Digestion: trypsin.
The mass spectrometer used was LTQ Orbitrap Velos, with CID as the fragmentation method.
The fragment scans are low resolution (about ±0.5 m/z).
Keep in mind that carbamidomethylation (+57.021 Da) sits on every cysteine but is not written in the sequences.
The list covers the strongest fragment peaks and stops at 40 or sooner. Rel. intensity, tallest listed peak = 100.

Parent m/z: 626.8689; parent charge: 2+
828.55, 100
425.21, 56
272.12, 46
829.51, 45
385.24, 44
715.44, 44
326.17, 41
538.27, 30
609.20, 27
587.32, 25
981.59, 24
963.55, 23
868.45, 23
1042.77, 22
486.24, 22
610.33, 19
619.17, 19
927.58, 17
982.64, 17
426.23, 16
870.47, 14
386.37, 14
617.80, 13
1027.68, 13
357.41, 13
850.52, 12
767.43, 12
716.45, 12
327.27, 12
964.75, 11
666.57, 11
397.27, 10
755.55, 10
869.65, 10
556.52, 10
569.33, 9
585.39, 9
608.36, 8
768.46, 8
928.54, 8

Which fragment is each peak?
y(2) +PR 272.12 | y(3) +L 385.24 | y(4) +T 486.24 | y(5) +T 587.32 | y(6) +Q 715.44 | y(7) +L 828.55 | y(8) +V 927.58 | b(3) +DPL 326.17 | b(4) +V 425.21 | b(5) +L 538.27 | b(7) +QT 767.43 | b(8) +T 868.45 | b(9) +L 981.59 | b(8)-18 850.52 | b(9)-18 963.55 | a(4) 397.27 | y(5)-18 or y(10)^2 569.33 | p-18^2 617.80 | y(3) M+1 386.37 | b(4) M+1 426.23 | y(6) M+1 716.45 | y(7) M+1 829.51 | b(8) M+1 869.65 | y(8) M+1 928.54 | b(9)-18 M+1 964.75 | b(9) M+1 982.64

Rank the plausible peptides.
1. DPLVLQTTLPR	secure, 99%

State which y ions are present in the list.
y2, y3, y4, y5, y6, y7 and y8.

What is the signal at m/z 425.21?
m/z 425.21 is assigned as b(4), that is, the first 4 residues (DPLV), charge 1+.

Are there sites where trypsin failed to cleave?
No.